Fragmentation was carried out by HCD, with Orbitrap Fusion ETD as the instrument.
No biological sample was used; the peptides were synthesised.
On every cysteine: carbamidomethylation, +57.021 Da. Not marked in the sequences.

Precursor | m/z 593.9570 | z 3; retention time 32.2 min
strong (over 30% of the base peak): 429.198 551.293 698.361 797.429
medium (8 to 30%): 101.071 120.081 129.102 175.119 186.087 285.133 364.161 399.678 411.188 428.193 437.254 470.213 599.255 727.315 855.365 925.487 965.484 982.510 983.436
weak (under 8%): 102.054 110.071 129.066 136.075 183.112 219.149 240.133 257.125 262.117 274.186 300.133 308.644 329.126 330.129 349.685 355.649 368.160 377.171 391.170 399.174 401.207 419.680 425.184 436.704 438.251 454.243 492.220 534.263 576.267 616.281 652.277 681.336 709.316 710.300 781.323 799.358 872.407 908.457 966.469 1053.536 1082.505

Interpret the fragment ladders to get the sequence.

The neutral mass calculated from the precursor m/z 593.9570 and charge 3+ is 1778.849 Da.

y ions, from the C-terminus, starting at water plus a proton (19.018):
y1 175.119: +156.101 = R
y2 274.186: +99.067 = V
y3 437.254: +163.068 = Y
y4 551.293: +114.039 = N
y5 698.361: +147.068 = F
y6 797.429: +99.068 = V
y7 925.487: +128.058 = Q
y8 982.510: +57.023 = G
y9 1053.536: +71.026 = A
Whole peptide (MH+) minus the last y ion: 726.32 = residues not identified by this step

b series, read from the N-terminus, beginning at a proton (1.007):
b2 285.133: +284.126 = a gap that could be F + H
b3 399.174: +114.041 = N
b4 470.213: +71.039 = A
b5 599.255: +129.042 = E
b6 727.315: +128.060 = Q
b(n) 855.365: +128.050 = a gap that could be Q, or A + G
b(n) 983.436: +128.071 = Q
b(n) 1082.505: +99.069 = V

Putting the steps together: [284.126]NAEQAGQVFNYVR. This is not a full sequence.

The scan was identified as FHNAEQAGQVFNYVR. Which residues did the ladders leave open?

Gap 284.126 -> FH (284.127)
Its calculated mass is 1778.849 Da, and the precursor gives 1778.849.

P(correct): 99%
Identified fragments:
101.071: imm Q
102.054: imm E
110.071: imm H
120.081: imm F
129.066: internal AG
136.075: imm Y
175.119: y_1
186.087: internal NA
257.125: internal QAG
262.117: internal FN
274.186: y_2
285.133: b_2
300.133: b_5++
349.685: y_5++
355.649: b_6-NH3++
364.161: b_6++
391.170: b_7-NH3++
399.174: b_3
399.678: b_7++
419.680: b_8-NH3++
425.184: internal FNY
428.193: b_8++
437.254: y_3
438.251: y_3 isotope
470.213: b_4
492.220: b_9++
534.263: y_4-NH3
551.293: y_4
599.255: b_5
681.336: y_5-NH3
698.361: y_5
727.315: b_6
781.323: b_7-NH3
797.429: y_6
855.365: b_8
908.457: y_7-NH3
925.487: y_7
965.484: y_8-NH3
982.510: y_8
983.436: b_9
1053.536: y_9
1082.505: b_10